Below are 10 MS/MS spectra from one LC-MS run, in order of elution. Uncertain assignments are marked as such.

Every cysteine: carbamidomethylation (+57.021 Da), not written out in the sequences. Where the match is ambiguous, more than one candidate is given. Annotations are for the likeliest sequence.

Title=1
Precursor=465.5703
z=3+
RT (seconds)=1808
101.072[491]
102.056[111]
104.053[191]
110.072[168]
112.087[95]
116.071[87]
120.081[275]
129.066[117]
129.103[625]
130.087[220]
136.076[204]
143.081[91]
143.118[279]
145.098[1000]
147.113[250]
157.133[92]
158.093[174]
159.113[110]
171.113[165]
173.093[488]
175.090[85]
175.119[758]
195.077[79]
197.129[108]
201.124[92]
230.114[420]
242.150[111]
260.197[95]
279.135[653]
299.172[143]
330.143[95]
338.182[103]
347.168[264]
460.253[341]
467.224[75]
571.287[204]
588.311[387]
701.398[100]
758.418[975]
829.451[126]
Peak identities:
y1 +R 175.119
y2 +Y 338.182
y3 +E 467.224
y1-NH3 158.093
Q immonium 101.072
E immonium 102.056
R-NH3 immonium 112.087
Y immonium 136.076
First choice: KNQLLSEDEYR
Probability: 90%
Formula: C59H95N17O22 | Monoisotopic mass: 1393.6838 Da | Precursor mass error: +3.8 ppm | Bond coverage: 3 of 10 | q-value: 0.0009 | From protein: DNA-directed RNA polymerase subunit beta' (rpoC, A0AA87NRH8) | Location: 146-156
Further peaks fit a co-eluting peptide: TAGLQIGDR (2+), giving b2 173.093, b3 230.114, y3 347.168, y4 460.253, y5 588.311, y6 701.398, y7 758.418, y8 829.451

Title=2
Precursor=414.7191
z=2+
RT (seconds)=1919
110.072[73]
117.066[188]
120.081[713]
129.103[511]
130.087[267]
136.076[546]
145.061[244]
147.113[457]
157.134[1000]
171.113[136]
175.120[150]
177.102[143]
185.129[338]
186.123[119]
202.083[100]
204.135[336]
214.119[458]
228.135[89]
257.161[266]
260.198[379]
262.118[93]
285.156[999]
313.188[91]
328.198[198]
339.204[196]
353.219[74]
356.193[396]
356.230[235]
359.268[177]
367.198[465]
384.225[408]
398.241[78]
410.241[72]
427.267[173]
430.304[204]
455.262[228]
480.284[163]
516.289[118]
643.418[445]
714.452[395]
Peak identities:
y1 +K 147.113
y2 +G 204.135
y3 +Y 367.198
y4 +I 480.284
b2 +SG 145.061
b3 +G 202.083
y1-H2O 129.103
y1-NH3 130.087
y2-H2O 186.123
a2 117.066
internal GGF 262.118
F immonium 120.081
Y immonium 136.076
First choice: SGGFIYGK
Probability: 99%
Formula: C39H57N9O11 | Monoisotopic mass: 827.4178 Da | Precursor mass error: +7.1 ppm | Bond coverage: 6 of 7 | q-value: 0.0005 | From protein: Uncharacterized protein (HMPREF9195_00874, A0AA87NN72) | Location: 112-119
Further peaks fit a co-eluting peptide: LAGGVAVIK (2+), giving b2 185.129, y2 260.198, y3 359.268, b5 398.241, y4 430.304, y7 643.418, y8 714.452

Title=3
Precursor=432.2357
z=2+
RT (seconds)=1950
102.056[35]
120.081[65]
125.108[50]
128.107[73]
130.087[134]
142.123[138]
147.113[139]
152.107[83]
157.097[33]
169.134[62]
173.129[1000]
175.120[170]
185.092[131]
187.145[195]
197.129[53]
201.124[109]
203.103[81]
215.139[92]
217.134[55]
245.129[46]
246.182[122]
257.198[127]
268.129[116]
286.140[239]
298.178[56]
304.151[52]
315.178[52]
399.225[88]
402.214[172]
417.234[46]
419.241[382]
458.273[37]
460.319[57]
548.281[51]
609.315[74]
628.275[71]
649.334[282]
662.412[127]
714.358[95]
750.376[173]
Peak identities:
y1 +R 175.120
y3 +PF 419.241
y4 +E 548.281
y5 +T 649.334
y6 +T 750.376
b2 +LT 215.139
y3-NH3 402.214
b2-H2O 197.129
b3-H2O 298.178
a2 187.145
E immonium 102.056
F immonium 120.081
First choice: LTTEPFR
Probability: 99%
Formula: C39H62N10O12 | Monoisotopic mass: 862.4549 Da | Precursor mass error: +2.3 ppm | Bond coverage: 5 of 6 | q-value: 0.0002 | From protein: Protein-export membrane protein SecF (secF, A0AA87NSH6) | Location: 136-142

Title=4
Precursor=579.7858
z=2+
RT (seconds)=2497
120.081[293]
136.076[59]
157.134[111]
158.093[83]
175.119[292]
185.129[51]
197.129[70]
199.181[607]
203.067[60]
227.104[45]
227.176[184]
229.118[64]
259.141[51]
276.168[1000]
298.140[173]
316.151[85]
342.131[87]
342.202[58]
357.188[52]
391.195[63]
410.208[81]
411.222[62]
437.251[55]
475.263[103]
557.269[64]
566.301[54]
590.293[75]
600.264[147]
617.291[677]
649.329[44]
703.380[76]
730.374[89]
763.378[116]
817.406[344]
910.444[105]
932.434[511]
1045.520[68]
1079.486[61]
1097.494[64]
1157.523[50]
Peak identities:
y1 +R 175.119
y3 +VY 437.251
y4 +E 566.301
b2 +LA 185.129
y1-NH3 158.093
y5-CH4SO 649.329
y6-CH4SO 763.378
y7-CH4SO 910.444
a2 157.134
F immonium 120.081
Y immonium 136.076
First choice: LAFNM[Oxidation]EVYR
Probability: 99%
Formula: C52H79N13O15S | Monoisotopic mass: 1157.5539 Da | Precursor mass error: +2.7 ppm | Bond coverage: 4 of 8 | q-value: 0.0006 | From protein: Acetate kinase (ackA, A0AA87TG05) | Location: 300-308

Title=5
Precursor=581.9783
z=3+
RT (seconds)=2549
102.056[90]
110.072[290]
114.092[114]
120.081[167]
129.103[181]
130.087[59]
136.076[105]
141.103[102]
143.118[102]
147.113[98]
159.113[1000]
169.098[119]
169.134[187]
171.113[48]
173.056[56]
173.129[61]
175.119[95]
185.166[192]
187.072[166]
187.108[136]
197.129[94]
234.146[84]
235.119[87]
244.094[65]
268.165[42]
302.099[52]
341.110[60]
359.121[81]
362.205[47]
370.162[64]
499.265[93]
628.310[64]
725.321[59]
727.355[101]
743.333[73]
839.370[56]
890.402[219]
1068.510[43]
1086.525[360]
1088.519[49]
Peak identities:
y1 +K 147.113
y2 +S 234.146
y1-H2O 129.103
y1-NH3 130.087
a2 185.166
E immonium 102.056
H immonium 110.072
First choice: VISLHSNLTSIETDSK
Probability: 55%
Next best: ALTEANGDAAEAEKILK (prob. 10%)
Further peaks fit a co-eluting peptide: SVDGEGLPVFDEHNTK (3+), giving b2 187.108, y3 362.205, y4 499.265, y6 743.333, y7 890.402, y9 1086.525

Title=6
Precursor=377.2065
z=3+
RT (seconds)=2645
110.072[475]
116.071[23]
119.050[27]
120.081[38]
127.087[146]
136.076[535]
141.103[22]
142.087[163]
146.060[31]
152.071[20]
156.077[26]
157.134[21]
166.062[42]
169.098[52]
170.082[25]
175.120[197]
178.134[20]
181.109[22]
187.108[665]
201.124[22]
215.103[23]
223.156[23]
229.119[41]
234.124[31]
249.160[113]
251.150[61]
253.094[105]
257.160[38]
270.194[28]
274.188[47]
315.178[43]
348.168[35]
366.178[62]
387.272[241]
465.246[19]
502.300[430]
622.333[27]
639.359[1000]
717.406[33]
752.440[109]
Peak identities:
y1 +R 175.120
y2 +V 274.188
y3 +L 387.272
y4 +D 502.300
y5 +H 639.359
y6 +L 752.440
b2 +DV 215.103
y2-NH3 257.160
y5-NH3 622.333
a2 187.108
internal DL-CO 201.124
internal LH-CO 223.156
internal DL 229.119
internal LH 251.150
internal HD 253.094
internal LHD 366.178
internal HDLV 465.246
H immonium 110.072
Y immonium 136.076
First choice: DVYLHDLVR
Probability: 99%
Formula: C51H80N14O15 | Monoisotopic mass: 1128.5928 Da | Precursor mass error: +4.3 ppm | Bond coverage: 7 of 8 | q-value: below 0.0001 | From protein: Valine--tRNA ligase (valS, A0AA87NSA3) | Location: 524-532

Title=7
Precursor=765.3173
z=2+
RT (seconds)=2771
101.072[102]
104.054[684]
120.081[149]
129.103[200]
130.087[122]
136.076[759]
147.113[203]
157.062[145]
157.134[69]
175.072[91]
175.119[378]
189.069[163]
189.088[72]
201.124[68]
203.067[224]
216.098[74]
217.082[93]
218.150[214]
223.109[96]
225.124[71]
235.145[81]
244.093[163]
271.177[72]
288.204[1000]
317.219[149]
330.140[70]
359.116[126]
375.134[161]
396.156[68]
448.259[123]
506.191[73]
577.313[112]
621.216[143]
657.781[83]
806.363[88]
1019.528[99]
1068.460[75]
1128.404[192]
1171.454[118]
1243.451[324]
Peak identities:
y1 +K 147.113
y2 +A 218.150
y3 +V 317.219
y4 +M 448.259
y9 1068.460
b2 +SD 203.067
y1-H2O 129.103
y1-NH3 130.087
y2-NH3 201.124
a2 175.072
internal GAD 244.093
internal NEM 375.134
internal FDNE 506.191
M immonium 104.054
F immonium 120.081
First choice: SDMGADFDNEMVAK
Probability: 99%
Formula: C62H96N16O25S2 | Monoisotopic mass: 1528.6174 Da | Precursor mass error: +1.7 ppm | Bond coverage: 6 of 13 | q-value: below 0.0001 | From protein: AB hydrolase-1 domain-containing protein (HMPREF9195_00587, A0AA87TFS0) | Location: 204-217

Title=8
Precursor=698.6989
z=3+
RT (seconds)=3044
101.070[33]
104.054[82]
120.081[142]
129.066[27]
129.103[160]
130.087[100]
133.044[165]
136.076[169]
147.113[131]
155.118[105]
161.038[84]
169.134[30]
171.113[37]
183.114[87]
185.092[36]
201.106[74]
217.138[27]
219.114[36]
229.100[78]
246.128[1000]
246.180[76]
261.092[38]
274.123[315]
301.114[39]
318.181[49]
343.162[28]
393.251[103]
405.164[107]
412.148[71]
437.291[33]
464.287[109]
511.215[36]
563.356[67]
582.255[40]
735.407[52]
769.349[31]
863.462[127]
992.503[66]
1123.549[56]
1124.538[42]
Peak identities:
y1 +K 147.113
y1-H2O 129.103
y1-NH3 130.087
Y immonium 136.076
First choice: ETDRYSKLEGALGIDDIAK
Probability: 60%
Further peaks fit a co-eluting peptide: CLMEGAGDVAFVK (2+), giving y2 246.180, b2 274.123, y3 393.251, b3 405.164, y4 464.287, y5 563.356, y7 735.407, y9 863.462, y10 992.503, y11 1123.549

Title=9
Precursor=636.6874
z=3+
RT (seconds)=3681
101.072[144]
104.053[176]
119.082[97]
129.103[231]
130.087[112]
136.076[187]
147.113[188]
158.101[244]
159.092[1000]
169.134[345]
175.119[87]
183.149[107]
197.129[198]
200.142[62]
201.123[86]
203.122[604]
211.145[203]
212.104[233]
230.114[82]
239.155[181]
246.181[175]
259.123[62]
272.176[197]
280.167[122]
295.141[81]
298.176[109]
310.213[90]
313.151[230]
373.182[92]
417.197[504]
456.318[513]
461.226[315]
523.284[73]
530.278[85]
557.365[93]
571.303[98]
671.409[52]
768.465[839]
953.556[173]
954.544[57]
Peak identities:
y1 +K 147.113
y2 +V 246.181
y4 +PL 456.318
y5 +T 557.365
y6 +N 671.409
y7 +P 768.465
y10 +GGA 953.556
b3 +MVW 417.197
b4 +I 530.278
y1-H2O 129.103
y1-NH3 130.087
a2 203.122
internal PV-CO 169.134
internal IP-CO 183.149
internal PV 197.129
internal VT 201.123
internal IP 211.145
internal PN 212.104
internal TQ 230.114
internal PVT-H2O 280.167
internal PNT-H2O 295.141
internal PVT 298.176
internal IPV 310.213
internal PNT 313.151
internal PNTPL 523.284
Q immonium 101.072
M immonium 104.053
W immonium 159.092
First choice: MVWIPVTQGGAPNTPLVK
Probability: 99%
Formula: C88H142N22O23S | Monoisotopic mass: 1907.0339 Da | Precursor mass error: +3.4 ppm | Bond coverage: 9 of 17 | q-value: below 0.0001 | From protein: Ion-translocating oxidoreductase complex subunit C (rnfC, A0AA87NSQ2) | Location: 33-50

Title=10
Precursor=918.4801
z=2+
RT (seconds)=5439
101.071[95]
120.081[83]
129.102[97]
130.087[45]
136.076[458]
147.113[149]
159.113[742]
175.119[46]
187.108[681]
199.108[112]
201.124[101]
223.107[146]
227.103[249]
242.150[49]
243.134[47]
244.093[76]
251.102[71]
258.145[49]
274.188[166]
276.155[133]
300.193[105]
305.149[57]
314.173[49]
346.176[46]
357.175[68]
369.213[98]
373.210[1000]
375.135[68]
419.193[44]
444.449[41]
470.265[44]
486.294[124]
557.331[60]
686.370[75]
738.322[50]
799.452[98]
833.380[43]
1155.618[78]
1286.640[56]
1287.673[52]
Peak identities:
y1 +K 147.113
y2 +E 276.155
y3 +P 373.210
y4 +L 486.294
y5 +A 557.331
y6 +E 686.370
y7 +L 799.452
y10 +DQL 1155.618
b2 +SV 187.108
b3 +L 300.193
y1-H2O 129.102
y1-NH3 130.087
y2-H2O 258.145
b4-H2O 369.213
a2 159.113
internal PE-CO 199.108
internal LS 201.124
internal SY-CO 223.107
internal PE 227.103
internal QL 242.150
internal LE 243.134
internal DQ 244.093
internal SY 251.102
internal LEA 314.173
internal DQL 357.175
internal MDQ 375.135
internal DQLL 470.265
Q immonium 101.071
Y immonium 136.076
First choice: SVLSYMDQLLEALPEK
Probability: 99%
Formula: C82H134N18O27S | Monoisotopic mass: 1834.9387 Da | Precursor mass error: +3.8 ppm | Bond coverage: 10 of 15 | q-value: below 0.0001 | From protein: Uncharacterized protein (HMPREF9195_01592, A0AA87TG80) | Location: 711-726

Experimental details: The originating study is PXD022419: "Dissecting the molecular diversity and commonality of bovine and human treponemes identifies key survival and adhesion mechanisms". Protease: trypsin. The experiment used Q Exactive as its mass spectrometer.